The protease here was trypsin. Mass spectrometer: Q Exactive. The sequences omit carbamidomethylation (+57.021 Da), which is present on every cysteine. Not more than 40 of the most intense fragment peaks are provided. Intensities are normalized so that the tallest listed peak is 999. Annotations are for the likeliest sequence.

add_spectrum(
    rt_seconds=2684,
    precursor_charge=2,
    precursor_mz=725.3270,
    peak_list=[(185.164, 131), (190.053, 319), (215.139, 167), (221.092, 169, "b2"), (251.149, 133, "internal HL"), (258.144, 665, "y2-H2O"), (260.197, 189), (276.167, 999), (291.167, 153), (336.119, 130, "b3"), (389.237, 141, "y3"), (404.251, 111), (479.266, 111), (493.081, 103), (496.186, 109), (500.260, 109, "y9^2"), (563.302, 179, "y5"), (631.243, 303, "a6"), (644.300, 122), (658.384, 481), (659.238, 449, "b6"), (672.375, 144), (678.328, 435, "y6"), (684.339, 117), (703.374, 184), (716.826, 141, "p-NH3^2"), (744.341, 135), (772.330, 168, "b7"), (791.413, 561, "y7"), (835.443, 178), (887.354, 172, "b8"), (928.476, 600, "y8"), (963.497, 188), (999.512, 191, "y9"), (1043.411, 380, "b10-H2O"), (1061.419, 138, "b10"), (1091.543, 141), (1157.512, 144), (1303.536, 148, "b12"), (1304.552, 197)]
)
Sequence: YGDDAHLDSSLEK
Confidence: 99%
Modified residues: none
Calculated mass: 1448.6420 Da
Explained intensity: 54%
Stretches of unproven order: Y1-G2, L11-E12